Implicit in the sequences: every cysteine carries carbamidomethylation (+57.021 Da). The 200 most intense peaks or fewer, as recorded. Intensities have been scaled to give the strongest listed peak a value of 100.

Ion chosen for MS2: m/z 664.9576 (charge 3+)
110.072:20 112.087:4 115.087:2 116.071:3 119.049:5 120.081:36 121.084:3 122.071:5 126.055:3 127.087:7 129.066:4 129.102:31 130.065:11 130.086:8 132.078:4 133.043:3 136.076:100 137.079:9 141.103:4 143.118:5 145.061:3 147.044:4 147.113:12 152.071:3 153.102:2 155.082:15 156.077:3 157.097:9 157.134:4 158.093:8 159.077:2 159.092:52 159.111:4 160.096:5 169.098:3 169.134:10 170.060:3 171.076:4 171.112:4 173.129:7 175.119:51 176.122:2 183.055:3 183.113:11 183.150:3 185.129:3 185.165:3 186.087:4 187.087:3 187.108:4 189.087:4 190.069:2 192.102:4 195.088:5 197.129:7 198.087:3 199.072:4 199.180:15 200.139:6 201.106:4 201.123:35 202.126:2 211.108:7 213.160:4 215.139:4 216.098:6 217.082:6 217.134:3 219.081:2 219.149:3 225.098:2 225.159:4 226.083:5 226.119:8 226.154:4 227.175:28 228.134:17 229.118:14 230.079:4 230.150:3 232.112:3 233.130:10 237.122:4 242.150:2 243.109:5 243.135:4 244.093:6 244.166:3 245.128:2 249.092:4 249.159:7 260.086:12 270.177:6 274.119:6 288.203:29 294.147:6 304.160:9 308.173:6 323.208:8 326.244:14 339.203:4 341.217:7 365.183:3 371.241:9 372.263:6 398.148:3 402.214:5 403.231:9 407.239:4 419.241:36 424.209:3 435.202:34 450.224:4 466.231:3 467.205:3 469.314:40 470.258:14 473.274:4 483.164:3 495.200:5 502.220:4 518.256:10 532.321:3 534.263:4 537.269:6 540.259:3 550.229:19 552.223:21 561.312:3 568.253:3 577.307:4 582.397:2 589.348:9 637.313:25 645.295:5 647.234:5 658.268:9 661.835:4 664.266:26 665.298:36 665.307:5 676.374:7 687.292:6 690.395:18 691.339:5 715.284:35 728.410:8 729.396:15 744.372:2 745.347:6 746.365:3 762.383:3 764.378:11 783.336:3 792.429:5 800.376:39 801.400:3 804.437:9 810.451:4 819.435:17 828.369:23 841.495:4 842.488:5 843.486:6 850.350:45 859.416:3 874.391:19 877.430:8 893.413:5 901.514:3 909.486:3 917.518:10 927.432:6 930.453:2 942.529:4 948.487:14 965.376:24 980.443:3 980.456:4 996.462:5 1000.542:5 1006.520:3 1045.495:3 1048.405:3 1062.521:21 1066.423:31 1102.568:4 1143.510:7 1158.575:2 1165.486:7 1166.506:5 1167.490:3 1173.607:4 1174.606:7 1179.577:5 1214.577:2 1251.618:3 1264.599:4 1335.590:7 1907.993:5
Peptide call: YPMEHGIVTDWNDMER
Confidence: very strong
Alternatives: nothing close
Formula: C86H125N23O28S2; Monoisotopic mass: 1991.8506 Da; Precursor mass error: +0.2 ppm; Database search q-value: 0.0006; Neutral mass: 1991.851 Da; Residues whose order the peaks leave open: Y1-H5, W11-N12
Fragment annotation:
mz,ion
110.072,immonium H
112.087,immonium R-NH3
136.076,immonium Y
137.079,immonium Y iso1
158.093,y1-NH3
159.092,immonium W
160.096,immonium W iso1
175.119,y1
176.122,y1 iso1
233.130,a2
243.109,b2-H2O
304.160,y2
308.173,internal HGI
398.148,internal MEH
407.239,internal HGIV
435.202,y3
495.200,internal PMEH
550.229,y4
552.223,internal PMEHG
658.268,b5
665.307,internal PMEHGI
687.292,a6
715.284,b6
800.376,a7
828.369,b7
850.350,y6
927.432,b8
965.376,y7
1048.405,y8-H2O
1066.423,y8
1143.510,b10
1165.486,y9
1335.590,y11

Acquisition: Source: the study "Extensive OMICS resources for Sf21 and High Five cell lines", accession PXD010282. Species listed for the study: Spodoptera frugiperda and Trichoplusia ni. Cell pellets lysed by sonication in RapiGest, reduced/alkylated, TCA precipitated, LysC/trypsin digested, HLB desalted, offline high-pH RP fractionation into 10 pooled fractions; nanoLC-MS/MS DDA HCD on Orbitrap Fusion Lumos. Conditions of this sample: strain: Sf21; material: cells; extract: tryptic peptides, high pH reversed-phase prefractionated; method: MaxQuant Andromeda peak list, HCD FTMS. Digestion: trypsin. The software merged each recognised isotope cluster into one peak at charge 1.